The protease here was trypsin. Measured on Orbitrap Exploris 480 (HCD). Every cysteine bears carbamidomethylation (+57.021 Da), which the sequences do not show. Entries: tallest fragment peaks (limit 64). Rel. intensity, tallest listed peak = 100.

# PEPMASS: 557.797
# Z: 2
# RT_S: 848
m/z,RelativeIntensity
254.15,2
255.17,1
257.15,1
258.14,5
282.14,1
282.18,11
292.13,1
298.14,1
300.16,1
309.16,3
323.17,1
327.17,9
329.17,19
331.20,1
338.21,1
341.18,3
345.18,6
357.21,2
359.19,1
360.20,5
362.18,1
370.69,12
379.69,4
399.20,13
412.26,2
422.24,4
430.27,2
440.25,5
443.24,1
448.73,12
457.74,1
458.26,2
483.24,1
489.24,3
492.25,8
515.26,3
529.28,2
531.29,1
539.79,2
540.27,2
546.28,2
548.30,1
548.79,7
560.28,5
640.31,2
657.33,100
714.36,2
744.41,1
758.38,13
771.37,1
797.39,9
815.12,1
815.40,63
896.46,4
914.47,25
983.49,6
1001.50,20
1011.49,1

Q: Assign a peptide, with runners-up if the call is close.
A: ISVGTPAENAR
Est. probability: 99%

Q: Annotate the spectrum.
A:
ion	m/z
int VGT	258.14
b3-H2O	282.18
int PAE	298.14
int GTPA	327.17
y6^2	329.17
int SVGT	345.18
b4	357.21
y3	360.20
y7-H2O^2	370.69
y7^2	379.69
y8-H2O^2	399.20
a5	430.27
b5-H2O	440.25
y9-H2O^2	448.73
y9^2	457.74
b5	458.26
y4	489.24
y10-H2O^2	492.25
prec-H2O^2	548.79
y5	560.28
y6-NH3	640.31
y6	657.33
y7	758.38
y8-H2O	797.39
y8	815.40
y9-H2O	896.46
y9	914.47
y10-H2O	983.49
y10	1001.50

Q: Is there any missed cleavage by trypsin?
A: There are none.